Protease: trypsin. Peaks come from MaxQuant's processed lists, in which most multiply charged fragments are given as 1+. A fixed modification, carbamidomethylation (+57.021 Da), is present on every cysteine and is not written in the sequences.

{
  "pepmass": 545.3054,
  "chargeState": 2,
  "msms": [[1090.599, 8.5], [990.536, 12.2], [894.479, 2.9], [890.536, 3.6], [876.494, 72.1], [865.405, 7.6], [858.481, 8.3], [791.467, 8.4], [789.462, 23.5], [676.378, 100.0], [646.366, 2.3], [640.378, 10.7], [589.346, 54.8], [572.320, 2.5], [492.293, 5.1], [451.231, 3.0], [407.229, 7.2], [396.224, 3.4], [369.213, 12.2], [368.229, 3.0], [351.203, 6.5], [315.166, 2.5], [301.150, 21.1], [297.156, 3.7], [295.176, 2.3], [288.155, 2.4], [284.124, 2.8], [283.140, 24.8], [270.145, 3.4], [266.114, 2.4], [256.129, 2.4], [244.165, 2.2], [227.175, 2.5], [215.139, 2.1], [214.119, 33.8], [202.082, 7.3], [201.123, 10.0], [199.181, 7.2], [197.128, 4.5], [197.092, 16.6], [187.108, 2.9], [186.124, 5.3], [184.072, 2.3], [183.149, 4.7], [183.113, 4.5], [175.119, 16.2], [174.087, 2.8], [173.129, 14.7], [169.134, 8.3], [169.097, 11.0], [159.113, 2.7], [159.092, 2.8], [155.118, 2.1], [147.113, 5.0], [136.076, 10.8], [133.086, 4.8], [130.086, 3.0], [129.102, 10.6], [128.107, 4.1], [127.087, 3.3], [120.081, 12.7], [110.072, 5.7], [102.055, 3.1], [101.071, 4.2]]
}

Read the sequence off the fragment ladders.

A precursor at m/z 545.3054 with charge 2+ means a neutral mass of 1088.596 Da.

Start at 19.018 (water plus a proton) and follow the y series from the C-terminus:
y1 175.119: +156.101 = R
y ion 492.293: +317.174 = residues left unassigned
y ion 589.346: +97.053 = P
y ion 676.378: +87.032 = S
y ion 789.462: +113.084 = L/I
y ion 876.494: +87.032 = S
y ion 990.536: +114.042 = N
Last y -> MH+ (whole peptide): 99.07 = V

b series (read from the N-terminus; start 1.007, a proton):
b2 214.119: +213.112 = possibly G + R, or N + V (order not shown)
b3 301.150: +87.031 = S

That gives VNSLSP<gap 317.174>R; these steps do not settle the rest. Mass does not tell L from I, so L stands for either.

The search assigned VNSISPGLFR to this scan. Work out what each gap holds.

The gap of 317.174 is GLF, calculated 317.174.
Whole peptide: calculated 1088.598 Da, measured 1088.596.

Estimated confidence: 0.99
Peak annotations: 120.081 = imm F, 173.129 = internal-SI-CO, 174.087 = internal-NS-CO, 175.119 = y1, 183.113 = internal-SI-H2O, 184.072 = internal-NS-H2O, 186.124 = a2, 197.092 = b2-NH3, 201.123 = internal-SI, 202.082 = internal-NS, 214.119 = b2, 270.145 = internal-SIS-H2O, 283.140 = b3-H2O, 284.124 = b3-NH3, 288.155 = internal-SIS, 295.176 = y5(2+), 297.156 = internal-NSI-H2O, 301.150 = b3, 315.166 = internal-NSI, 396.224 = b4-H2O, 492.293 = y4, 572.320 = y5-NH3, 589.346 = y5, 676.378 = y6, 789.462 = y7, 858.481 = y8-H2O, 876.494 = y8, 990.536 = y9